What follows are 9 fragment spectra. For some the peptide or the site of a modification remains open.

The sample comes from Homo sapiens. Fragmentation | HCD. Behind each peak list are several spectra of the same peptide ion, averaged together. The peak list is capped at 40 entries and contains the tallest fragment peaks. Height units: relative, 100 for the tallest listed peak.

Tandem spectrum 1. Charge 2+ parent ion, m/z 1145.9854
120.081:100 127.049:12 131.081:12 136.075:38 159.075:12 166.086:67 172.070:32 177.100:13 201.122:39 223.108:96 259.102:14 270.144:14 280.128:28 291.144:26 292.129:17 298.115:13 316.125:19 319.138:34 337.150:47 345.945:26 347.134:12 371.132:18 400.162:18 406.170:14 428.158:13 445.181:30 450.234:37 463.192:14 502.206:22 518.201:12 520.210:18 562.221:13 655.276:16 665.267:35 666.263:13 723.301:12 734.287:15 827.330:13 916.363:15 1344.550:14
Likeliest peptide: GGGGSFGYSYGGGSGGGFSASSLGGGF
Confidence in the match: 90%
Share of listed intensity explained: 73% | Source protein: Keratin, type I cytoskeletal 9 (KRT9, P35527) | Species: Homo sapiens
Marked peaks:
120.08: Imm-F
131.08: int. SA-CO
136.08: Imm-Y
159.08: int. SA
166.09: y1
172.07: b3
201.12: int. SL
223.11: y2
259.10: int. GGGS
280.13: y3
292.13: int. GSF
298.12: b5-H2O
316.13: b5
319.14: y4-H2O
337.15: y4
445.18: b6-H2O
450.23: y5
463.19: b6
502.21: b7-H2O
520.21: b7
665.27: b8-H2O
666.26: b8-H2O+i

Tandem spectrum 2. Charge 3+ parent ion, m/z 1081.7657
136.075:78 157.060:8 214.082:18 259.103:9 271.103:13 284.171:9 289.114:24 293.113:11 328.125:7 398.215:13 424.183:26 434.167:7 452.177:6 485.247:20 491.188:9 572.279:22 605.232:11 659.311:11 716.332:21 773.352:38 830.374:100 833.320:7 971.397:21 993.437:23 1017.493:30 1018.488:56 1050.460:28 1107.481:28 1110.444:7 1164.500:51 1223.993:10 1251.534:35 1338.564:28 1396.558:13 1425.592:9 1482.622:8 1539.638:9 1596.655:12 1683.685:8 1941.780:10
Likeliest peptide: SSGGYGGGSSGGGGGGYGGGSSGGGSSSGGGYGGGSSSGGHK
Confidence in the match: 99%
Share of listed intensity explained: 86% | Source protein: Keratin, type I cytoskeletal 10 (KRT10, P13645) | Species: Homo sapiens
Marked peaks:
136.08: Imm-Y
157.06: b2-H2O
214.08: b3-H2O
259.10: int. GGGS
271.10: b4-H2O
284.17: y2
289.11: b4
398.22: y4
424.18: a5
434.17: b5-H2O
452.18: b5
485.25: y5
491.19: b6-H2O
572.28: y6
605.23: b8-H2O
659.31: y7
716.33: y8
773.35: y9
830.37: y10
971.40: y25^2
993.44: y11
1050.46: y12
1107.48: y13
1164.50: y14
1223.99: y32^2
1251.53: y15
1338.56: y16
1396.56: y37^2
1425.59: y17
1482.62: y18
1539.64: y19
1596.66: y20
1683.69: y21
1941.78: y25

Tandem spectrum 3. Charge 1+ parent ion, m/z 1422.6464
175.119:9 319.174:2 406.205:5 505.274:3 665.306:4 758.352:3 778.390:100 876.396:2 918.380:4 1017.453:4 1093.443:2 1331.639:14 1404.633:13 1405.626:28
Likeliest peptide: GGVVC[+57.0215]GDLC[+57.0215]VSGSR
Confidence in the match: 90%
Share of listed intensity explained: 93%
Marked peaks:
175.12: y1
319.17: y3
406.21: y4
505.27: y5
665.31: y6
758.35: b8
778.39: y7
876.40: y8-NH3
918.38: b9
1017.45: b10
1093.44: y10-NH3
1404.63: precursor-H2O
1405.63: precursor-NH3

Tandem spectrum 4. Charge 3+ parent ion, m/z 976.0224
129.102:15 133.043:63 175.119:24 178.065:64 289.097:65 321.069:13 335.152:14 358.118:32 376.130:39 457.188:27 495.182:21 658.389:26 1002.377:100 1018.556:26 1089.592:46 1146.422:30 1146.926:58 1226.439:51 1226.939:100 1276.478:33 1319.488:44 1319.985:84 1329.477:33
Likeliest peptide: C[+57.0215]QSVC[+57.0215]C[+57.0215]QPTC[+57.0215]C[+57.0215]RPSC[+57.0215]C[+57.0215]QTTC[+57.0215]C[+57.0215]R
Confidence in the match: 90%
Share of listed intensity explained: 79% | Source protein: Keratin-associated protein 4-12 (KRTAP4-12, Q9BQ66) | Species: Homo sapiens
Marked peaks:
133.04: a1
175.12: y1
289.10: b2
321.07: int. C[+57.0215]C[+57.0215]
335.15: y2
358.12: b3-H2O
376.13: b3
457.19: b4-H2O
495.18: y3
1002.38: y15^2
1146.42: y17^2
1146.93: y17^2+i
1226.44: y18^2
1226.94: y18^2+i
1319.49: y20^2
1319.99: y20^2+i
1329.48: y10

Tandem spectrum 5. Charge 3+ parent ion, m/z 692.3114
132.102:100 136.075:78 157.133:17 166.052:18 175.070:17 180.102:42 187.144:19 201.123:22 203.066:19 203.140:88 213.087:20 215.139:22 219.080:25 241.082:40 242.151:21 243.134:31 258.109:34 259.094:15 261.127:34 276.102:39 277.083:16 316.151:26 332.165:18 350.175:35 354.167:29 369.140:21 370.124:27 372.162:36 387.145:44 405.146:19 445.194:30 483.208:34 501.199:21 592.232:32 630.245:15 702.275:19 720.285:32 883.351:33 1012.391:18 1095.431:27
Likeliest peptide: SDLEM[+15.9949]QYETLQEELM[+15.9949]AL
Confidence in the match: 99%
Share of listed intensity explained: 72% | Source protein: Keratin, type I cytoskeletal 9 (KRT9, P35527) | Species: Homo sapiens
Marked peaks:
132.10: y1
136.08: Imm-Y
175.07: a2
187.14: int. TL-CO
203.07: b2
203.14: y2
215.14: int. TL
219.08: int. M[+15.9949]A
241.08: int. EE-H2O
242.15: int. LQ
243.13: int. LE
258.11: int. QE
259.09: int. EE
261.13: int. LM[+15.9949]
276.10: int. M[+15.9949]Q
277.08: int. EM[+15.9949]
316.15: b3
332.17: y3-H2O
350.18: y3
405.15: int. EM[+15.9949]Q
445.19: b4
592.23: b5
702.28: b6-H2O
720.29: b6
883.35: b7
1012.39: b8
1095.43: b9-H2O

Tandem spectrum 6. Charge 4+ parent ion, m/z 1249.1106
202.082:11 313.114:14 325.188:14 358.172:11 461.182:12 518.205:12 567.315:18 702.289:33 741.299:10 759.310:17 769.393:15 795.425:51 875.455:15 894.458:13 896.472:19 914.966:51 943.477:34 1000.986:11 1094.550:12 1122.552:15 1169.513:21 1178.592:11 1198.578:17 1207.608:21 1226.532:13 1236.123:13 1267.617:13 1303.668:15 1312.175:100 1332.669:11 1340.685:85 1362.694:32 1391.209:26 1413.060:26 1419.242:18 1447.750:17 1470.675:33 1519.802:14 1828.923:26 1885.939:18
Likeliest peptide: IRQYMLDM[+15.9949]SLYDSC[+57.0215]YQIVGLVAVGQSLPPSAITEIKLYSNM[+15.9949]FM[+15.9949]
Confidence in the match: 30%
Could also be: IRQYM[+15.9949]LDMSLYDSC[+57.0215]YQIVGLVAVGQSLPPSAITEIKLYSNM[+15.9949]FM[+15.9949], 25%; something else, 45%
Same sequence; the site is what is uncertain.
Marked peaks (best match):
313.11: y2
567.32: int. PPSAIT
1178.59: y9
1267.62: b10
1312.18: y24-H2O^2
1340.69: y25-H2O^2
1519.80: y28^2

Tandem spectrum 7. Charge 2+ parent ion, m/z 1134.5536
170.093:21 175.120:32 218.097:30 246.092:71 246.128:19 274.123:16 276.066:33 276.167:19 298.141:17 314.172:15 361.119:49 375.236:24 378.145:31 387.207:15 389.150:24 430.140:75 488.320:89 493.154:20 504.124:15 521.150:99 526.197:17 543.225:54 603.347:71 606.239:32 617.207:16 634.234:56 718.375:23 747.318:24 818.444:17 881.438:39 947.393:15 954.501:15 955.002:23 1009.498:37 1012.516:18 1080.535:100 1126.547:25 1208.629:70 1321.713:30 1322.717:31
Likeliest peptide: NMDC[+57.0215]IIAEIKAQYDDIVTR
Confidence in the match: 99%
Share of listed intensity explained: 81%
Marked peaks:
175.12: y1
218.10: a2
246.09: b2
246.13: int. C[+57.0215]I-CO
274.12: int. C[+57.0215]I
276.07: int. DC[+57.0215]
276.17: y2
314.17: int. IAE
361.12: b3
375.24: y3
387.21: int. C[+57.0215]II
389.15: int. DC[+57.0215]I
488.32: y4
493.15: a4
504.12: b4-NH3
521.15: b4
603.35: y5
606.24: a5
617.21: b5-NH3
634.23: b5
718.38: y6
747.32: b6
881.44: y7
947.39: b8
954.50: y16^2
955.00: y16^2+i
1009.50: y8
1080.54: y9
1208.63: y10
1321.71: y11
1322.72: y11+i

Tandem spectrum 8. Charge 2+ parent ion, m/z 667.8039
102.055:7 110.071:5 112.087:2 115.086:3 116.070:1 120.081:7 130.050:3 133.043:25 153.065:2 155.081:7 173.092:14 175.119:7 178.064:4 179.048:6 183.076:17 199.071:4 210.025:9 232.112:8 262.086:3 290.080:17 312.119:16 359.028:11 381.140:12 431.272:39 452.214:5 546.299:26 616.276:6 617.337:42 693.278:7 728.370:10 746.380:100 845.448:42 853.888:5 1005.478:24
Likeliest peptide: EAEC[+57.0215]VEANSGRL
Confidence in the match: 90%
Share of listed intensity explained: 70%
Marked peaks:
102.06: a1
112.09: Imm-R-NH3
133.04: Imm-C(cam)
173.09: a2
183.08: b2-H2O
262.09: int. EC[+57.0215]-CO
290.08: int. EC[+57.0215]
312.12: b3-H2O
546.30: y5
617.34: y6
728.37: y7-H2O
746.38: y7
845.45: y8
1005.48: y9

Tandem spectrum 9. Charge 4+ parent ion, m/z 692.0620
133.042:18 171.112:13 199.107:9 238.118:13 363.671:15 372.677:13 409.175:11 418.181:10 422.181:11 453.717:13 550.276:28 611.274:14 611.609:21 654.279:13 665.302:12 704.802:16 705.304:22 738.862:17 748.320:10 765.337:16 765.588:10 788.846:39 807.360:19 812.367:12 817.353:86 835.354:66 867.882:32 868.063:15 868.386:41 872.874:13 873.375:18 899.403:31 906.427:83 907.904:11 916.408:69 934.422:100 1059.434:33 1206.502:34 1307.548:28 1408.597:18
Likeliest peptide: C[+57.0215]ALRSC[+57.0215]SVPTGPATTFC[+57.0215]SFDKSC[+57.0215]R
Confidence in the match: 99%
Share of listed intensity explained: 85% | Source protein: Keratin-associated protein 3-1 (KRTAP3-1, Q9BYR8) | Species: Homo sapiens
Marked peaks:
133.04: a1
171.11: int. PT-CO
199.11: int. PT
409.18: b7-H2O^2
418.18: b7^2
422.18: y3
550.28: y4
611.27: y16^3
611.61: y16^3+i
654.28: y10^2
665.30: y5
704.80: y11^2
705.30: y11^2+i
748.32: b6
788.85: y13^2
807.36: a7
812.37: y6
817.35: y14^2
835.35: b7
867.88: y15^2
868.39: y15^2+i
899.40: y7
906.43: a8
916.41: y16^2
934.42: b8
1059.43: y8
1206.50: y9
1307.55: y10
1408.60: y11